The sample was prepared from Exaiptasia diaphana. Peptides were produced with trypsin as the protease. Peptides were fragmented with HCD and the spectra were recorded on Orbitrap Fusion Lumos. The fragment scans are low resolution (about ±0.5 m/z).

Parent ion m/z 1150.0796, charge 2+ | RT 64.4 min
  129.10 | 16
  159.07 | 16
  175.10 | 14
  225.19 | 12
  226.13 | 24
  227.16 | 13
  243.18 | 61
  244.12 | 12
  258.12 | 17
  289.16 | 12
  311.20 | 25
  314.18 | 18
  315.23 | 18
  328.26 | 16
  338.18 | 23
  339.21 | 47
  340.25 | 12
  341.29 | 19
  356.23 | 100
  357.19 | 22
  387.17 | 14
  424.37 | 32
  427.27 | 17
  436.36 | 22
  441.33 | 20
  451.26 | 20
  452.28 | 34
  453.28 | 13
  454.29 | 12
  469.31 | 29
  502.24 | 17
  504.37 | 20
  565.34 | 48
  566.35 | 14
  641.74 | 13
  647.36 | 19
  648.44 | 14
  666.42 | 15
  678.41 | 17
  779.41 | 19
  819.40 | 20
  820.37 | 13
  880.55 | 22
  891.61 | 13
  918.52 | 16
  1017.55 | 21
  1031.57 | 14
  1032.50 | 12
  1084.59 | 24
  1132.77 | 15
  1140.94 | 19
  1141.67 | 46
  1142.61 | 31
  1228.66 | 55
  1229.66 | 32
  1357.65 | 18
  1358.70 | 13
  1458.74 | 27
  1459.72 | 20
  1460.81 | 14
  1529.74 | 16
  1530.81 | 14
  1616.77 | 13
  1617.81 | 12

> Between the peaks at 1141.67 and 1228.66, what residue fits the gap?
Between the peaks lies a gap of 86.99, matching serine (S), for which the residue mass is 87.03.

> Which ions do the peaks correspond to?
175.10  y1 +R
289.16  y2 +N
436.36  y3 +F
565.34  y4 +E
678.41  y5 +I
779.41  y6 +T
880.55  y7 +T
1084.59  y9 +GF
1141.67  y10 +G
1228.66  y11 +S
1357.65  y12 +E
1458.74  y13 +T
1529.74  y14 +A
1616.77  y15 +S
243.18  b2 +QN
356.23  b3 +L
469.31  b4 +I
225.19  b2-H2O
226.13  b2-NH3
338.18  b3-H2O
339.21  b3-NH3
451.26  b4-H2O
452.28  b4-NH3
666.42  b6-NH3
328.26  a3
441.33  a4
1140.94  precursor-H2O++
357.19  b3 isotope
453.28  b4-NH3 isotope
566.35  y4 isotope
1142.61  y10 isotope
1229.66  y11 isotope
1358.70  y12 isotope
1459.72  y13 isotope
1530.81  y14 isotope
1617.81  y15 isotope

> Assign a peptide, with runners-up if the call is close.
QNLILTSATESGGFTTIEFNR
Assignment confidence: 0.99

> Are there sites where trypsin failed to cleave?
No, none.

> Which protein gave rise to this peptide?
DOMON domain-containing protein (A0A913XCP0), residues 110 to 130.